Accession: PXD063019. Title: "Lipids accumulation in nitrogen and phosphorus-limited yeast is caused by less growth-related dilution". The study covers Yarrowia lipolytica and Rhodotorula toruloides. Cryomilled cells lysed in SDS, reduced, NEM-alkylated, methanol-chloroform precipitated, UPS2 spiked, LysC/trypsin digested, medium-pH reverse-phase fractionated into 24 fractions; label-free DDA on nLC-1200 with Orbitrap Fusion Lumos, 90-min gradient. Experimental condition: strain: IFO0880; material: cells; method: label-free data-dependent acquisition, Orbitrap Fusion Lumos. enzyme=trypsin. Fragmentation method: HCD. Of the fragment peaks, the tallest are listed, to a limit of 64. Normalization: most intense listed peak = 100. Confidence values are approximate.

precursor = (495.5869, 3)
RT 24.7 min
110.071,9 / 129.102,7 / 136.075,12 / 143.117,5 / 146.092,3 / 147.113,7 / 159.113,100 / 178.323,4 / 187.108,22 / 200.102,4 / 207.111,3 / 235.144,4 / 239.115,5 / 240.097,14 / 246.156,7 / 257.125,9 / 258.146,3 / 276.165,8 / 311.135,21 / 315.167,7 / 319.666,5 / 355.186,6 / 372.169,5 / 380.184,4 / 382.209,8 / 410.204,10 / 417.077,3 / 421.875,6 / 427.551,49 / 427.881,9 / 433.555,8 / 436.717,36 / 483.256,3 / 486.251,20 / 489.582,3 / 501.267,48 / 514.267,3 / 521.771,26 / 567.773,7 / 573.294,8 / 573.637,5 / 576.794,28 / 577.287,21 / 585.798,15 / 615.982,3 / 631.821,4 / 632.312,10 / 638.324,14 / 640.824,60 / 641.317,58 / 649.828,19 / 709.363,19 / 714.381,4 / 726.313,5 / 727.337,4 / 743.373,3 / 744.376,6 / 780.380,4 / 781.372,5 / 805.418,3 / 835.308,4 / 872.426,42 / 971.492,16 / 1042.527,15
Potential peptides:
1. SVQQAVYAHPGAEK - 99%
Mass error: -2.1 ppm
Backbone bonds with an ion: 9 of 13
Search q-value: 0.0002
Organism: Rhodotorula toruloides
Fragment annotation: y1 147.11; y5 501.27; y6 638.32; y6 2+ 319.67; y7 709.36; y7 2+ 355.19; y8 872.43; y8 2+ 436.72; y9 971.49; y9 2+ 486.25; y10 1042.53; y10 2+ 521.77; y11 2+ 585.80; y12 2+ 649.83; y12 3+ 433.56; b2 187.11; b3 315.17; b5 514.27; y1-H2O 129.10; y2-H2O 258.15; y5-H2O 483.26; y11-H2O 2+ 576.79; y11-NH3 2+ 577.29; y12-H2O 2+ 640.82; y12-NH3 2+ 641.32; a2 159.11; precursor-H2O 3+ 489.58; internal QA 200.10; internal QQ 257.13; internal YAH 372.17; Imm-H 110.07; Imm-Y 136.08